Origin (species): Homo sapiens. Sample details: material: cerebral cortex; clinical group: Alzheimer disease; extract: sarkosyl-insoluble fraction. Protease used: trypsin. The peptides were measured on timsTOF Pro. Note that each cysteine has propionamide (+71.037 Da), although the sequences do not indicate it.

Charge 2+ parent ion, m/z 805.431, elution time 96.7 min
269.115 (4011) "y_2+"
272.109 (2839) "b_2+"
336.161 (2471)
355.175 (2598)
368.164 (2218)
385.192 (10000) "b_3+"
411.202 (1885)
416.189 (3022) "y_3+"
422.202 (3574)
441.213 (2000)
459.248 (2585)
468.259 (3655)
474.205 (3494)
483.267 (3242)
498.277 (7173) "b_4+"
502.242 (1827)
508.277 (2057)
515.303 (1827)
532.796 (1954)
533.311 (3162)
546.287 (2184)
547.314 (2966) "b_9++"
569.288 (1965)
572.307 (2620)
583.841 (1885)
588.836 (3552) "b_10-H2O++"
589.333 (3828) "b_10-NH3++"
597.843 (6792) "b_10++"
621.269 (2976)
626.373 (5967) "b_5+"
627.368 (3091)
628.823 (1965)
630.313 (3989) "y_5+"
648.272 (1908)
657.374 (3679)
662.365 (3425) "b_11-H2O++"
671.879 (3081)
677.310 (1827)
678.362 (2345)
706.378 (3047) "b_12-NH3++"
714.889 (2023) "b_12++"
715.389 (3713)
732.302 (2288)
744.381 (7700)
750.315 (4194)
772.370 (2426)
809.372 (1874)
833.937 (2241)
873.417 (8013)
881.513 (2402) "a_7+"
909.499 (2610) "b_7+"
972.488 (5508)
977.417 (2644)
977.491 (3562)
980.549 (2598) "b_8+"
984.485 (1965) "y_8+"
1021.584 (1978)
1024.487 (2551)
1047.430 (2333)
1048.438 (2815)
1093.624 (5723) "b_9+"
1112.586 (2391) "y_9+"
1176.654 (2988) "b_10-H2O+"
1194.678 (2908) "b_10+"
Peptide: CPLLKPWALTFSY (0.99)
Chemical formula: C79H116N16O18S
Calculated monoisotopic mass: 1608.8374 Da
Share of listed intensity explained: 41%
Backbone bonds with an ion: 10 of 12
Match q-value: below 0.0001
Observed mass: 1608.847 Da
Peptide ends: one end was not made by the enzyme
Stretches of unproven order: C1-P2, P6-W7